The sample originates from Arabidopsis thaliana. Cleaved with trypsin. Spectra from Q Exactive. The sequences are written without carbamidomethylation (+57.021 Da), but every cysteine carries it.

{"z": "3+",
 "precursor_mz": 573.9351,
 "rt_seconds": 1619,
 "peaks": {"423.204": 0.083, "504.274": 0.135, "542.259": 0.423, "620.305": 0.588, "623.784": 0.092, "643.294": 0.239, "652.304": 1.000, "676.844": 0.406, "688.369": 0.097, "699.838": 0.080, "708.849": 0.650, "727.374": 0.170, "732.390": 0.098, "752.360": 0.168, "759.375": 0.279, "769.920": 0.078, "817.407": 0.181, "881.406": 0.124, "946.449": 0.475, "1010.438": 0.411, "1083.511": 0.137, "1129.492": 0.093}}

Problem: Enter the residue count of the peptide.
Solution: Length: 15 residues.

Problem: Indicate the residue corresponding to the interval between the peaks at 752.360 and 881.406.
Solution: Spacing 129.046 -> glutamate (E), residue mass 129.043.

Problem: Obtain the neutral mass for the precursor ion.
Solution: (m/z − 1.00728) × 3 = 1718.783 Da.

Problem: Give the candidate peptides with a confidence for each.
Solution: {"DSTIGVHEETM(+15.99)ESLR": "confident"}

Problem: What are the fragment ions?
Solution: {"504.27": "y4", "620.31": "y11-CH4SO²⁺", "623.78": "y10²⁺", "643.29": "y11-H2O²⁺", "652.30": "y11²⁺", "676.84": "y12-CH4SO²⁺", "699.84": "y12-H2O²⁺", "708.85": "y12²⁺", "752.36": "y6", "759.38": "y13²⁺", "817.41": "y7-CH4SO", "881.41": "y7", "946.45": "y8-CH4SO", "1010.44": "y8", "1083.51": "y9-CH4SO", "1129.49": "y9-H2O"}

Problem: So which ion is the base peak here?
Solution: m/z 652.304, ion y11²⁺, the last 11 residues (GVHEETMESLR), charge 2+.

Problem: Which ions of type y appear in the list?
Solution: y4, y6, y7, y8, y10, y11, y12 and y13.